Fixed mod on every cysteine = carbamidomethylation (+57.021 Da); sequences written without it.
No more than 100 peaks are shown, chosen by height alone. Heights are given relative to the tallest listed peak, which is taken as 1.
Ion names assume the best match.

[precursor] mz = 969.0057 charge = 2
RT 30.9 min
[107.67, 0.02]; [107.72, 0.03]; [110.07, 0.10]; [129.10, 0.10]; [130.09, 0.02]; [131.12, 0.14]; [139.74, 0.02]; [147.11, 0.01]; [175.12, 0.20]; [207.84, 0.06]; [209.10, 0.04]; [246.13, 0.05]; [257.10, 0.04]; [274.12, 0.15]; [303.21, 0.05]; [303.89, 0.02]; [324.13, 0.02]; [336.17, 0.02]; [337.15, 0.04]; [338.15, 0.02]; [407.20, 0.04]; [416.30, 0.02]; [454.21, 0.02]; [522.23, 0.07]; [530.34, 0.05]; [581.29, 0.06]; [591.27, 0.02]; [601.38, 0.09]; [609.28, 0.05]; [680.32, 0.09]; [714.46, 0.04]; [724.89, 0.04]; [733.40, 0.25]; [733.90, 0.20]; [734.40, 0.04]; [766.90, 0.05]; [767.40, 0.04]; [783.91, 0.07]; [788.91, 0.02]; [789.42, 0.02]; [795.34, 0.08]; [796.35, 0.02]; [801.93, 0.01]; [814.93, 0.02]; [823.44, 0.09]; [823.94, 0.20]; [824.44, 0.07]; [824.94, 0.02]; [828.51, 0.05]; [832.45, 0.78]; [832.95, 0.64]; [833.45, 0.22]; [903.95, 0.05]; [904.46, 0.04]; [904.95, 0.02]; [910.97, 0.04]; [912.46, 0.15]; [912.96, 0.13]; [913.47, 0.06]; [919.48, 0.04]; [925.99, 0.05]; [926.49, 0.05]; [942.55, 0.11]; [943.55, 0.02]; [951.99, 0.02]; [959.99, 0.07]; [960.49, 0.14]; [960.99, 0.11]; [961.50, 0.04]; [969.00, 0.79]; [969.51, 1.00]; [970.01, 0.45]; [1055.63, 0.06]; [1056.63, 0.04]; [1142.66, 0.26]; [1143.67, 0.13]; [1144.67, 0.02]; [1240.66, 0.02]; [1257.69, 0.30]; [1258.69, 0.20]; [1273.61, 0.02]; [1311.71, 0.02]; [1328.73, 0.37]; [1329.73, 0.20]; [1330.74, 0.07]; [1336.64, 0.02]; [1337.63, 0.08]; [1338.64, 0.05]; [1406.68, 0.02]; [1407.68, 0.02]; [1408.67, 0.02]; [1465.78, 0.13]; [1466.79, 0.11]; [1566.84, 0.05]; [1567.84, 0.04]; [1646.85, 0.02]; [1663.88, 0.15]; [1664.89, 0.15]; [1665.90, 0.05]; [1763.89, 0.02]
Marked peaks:
| m/z | ion |
|---|---|
| 110.07 | Imm-H |
| 175.12 | y1 |
| 209.10 | internal-HA |
| 246.13 | a2 |
| 274.12 | b2 |
| 303.21 | y2 |
| 324.13 | internal-HAD |
| 336.17 | internal-PTH |
| 407.20 | internal-PTHA |
| 416.30 | y3 |
| 454.21 | b4-H2O |
| 522.23 | internal-PTHAD |
| 530.34 | y4 |
| 581.29 | a5 |
| 591.27 | b5-H2O |
| 601.38 | y5 |
| 609.28 | b5 |
| 680.32 | b6 |
| 714.46 | y6 |
| 724.89 | y13-NH3++ |
| 733.40 | y13++ |
| 733.90 | y13++ iso1 |
| 734.40 | y13++ iso2 |
| 783.91 | y14++ |
| 795.34 | b7 |
| 823.44 | y15-H2O++ |
| 823.94 | y15-NH3++ |
| 824.44 | y15-NH3++ iso1 |
| 824.94 | y15-NH3++ iso2 |
| 828.51 | y7 |
| 832.45 | y15++ |
| 832.95 | y15++ iso1 |
| 833.45 | y15++ iso2 |
| 903.95 | y16-NH3++ |
| 904.46 | y16-NH3++ iso1 |
| 904.95 | y16-NH3++ iso2 |
| 912.46 | y16++ |
| 912.96 | y16++ iso1 |
| 913.47 | y16++ iso2 |
| 942.55 | y8 |
| 943.55 | y8 iso1 |
| 959.99 | p-H2O++ |
| 960.49 | p-NH3++ |
| 960.99 | p-NH3++ iso1 |
| 961.50 | p-NH3++ iso2 |
| 969.00 | p++ |
| 969.51 | p++ iso1 |
| 970.01 | p++ iso2 |
| 1055.63 | y9 |
| 1056.63 | y9 iso1 |
| 1142.66 | y10 |
| 1143.67 | y10 iso1 |
| 1144.67 | y10 iso2 |
| 1240.66 | y11-NH3 |
| 1257.69 | y11 |
| 1258.69 | y11 iso1 |
| 1311.71 | y12-NH3 |
| 1328.73 | y12 |
| 1329.73 | y12 iso1 |
| 1330.74 | y12 iso2 |
| 1336.64 | b12 |
| 1407.68 | b13 |
| 1465.78 | y13 |
| 1466.79 | y13 iso1 |
| 1566.84 | y14 |
| 1567.84 | y14 iso1 |
| 1646.85 | y15-NH3 |
| 1663.88 | y15 |
| 1664.89 | y15 iso1 |
| 1665.90 | y15 iso2 |
Peptide matches:
1. LCPTHADSLNNLANIKR (confidence 99%)
Modifications: only the fixed ones | Molecular formula: C81H137N27O26S | Monoisotopic mass: 1935.9949 Da | Mass error: +1.0 ppm | Intensity explained: 90% | Bonds covered: 16 of 16 | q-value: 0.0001 | Protein match: UDP-N-acetylglucosamine--peptide N-acetylglucosaminyltransferase 110 kDa subunit (OGT, O15294) | Neutral mass: 1935.997 Da | Residues whose order the peaks leave open: none

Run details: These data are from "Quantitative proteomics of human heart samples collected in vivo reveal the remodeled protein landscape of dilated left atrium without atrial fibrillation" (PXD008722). The sample derives from Homo sapiens. For digestion, trypsin was used. Recorded with HCD fragmentation (instrument: Q Exactive).